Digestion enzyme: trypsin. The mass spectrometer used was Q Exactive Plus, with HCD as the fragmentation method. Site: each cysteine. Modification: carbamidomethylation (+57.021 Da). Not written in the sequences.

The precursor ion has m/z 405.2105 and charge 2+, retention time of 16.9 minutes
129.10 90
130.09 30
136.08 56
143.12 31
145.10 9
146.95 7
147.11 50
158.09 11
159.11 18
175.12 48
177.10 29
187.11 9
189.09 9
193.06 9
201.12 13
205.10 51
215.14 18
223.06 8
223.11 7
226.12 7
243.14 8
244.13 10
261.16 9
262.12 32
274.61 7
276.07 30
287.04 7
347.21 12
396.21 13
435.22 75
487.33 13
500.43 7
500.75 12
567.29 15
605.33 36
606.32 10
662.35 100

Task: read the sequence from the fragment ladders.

The precursor is at m/z 405.2105, its charge is 2+, and its neutral mass is 808.406 Da.

y ions in order from the C-terminus, measured from water plus a proton (19.018):
y1 147.11: +128.09 = K
y2 261.16: +114.05 = N
y4 435.22: +174.06 = a mass that would fit S + S
y6 605.33: +170.11 = possibly A + V, or G + L/I (order not shown)
y7 662.35: +57.02 = G
Last y -> MH+ (whole peptide): 147.06 = F

From the N-terminus, the b series, with one proton (1.007) as its origin:
b2 205.10: +204.09 = possibly F + G (order not shown)
b3 262.12: +57.02 = G

b 262.12 plus y 435.22 differs from the neutral mass plus two protons by 113.08 = L/I

Partial sequence: FGGL{174.06}NK. I and L are not distinguished.

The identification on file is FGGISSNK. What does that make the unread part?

- SS: calculated 174.064, observed 174.06
Its calculated mass is 808.408 Da, and the precursor gives 808.406.

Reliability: 0.99
Ions assigned:
y1-H2O 129.10
y1-NH3 130.09
y1 147.11
a2 177.10
int. IS 201.12
b2 205.10
y2-NH3 244.13
y2 261.16
b3 262.12
precursor-H2O^2+ 396.21
y4 435.22
y6 605.33
y7 662.35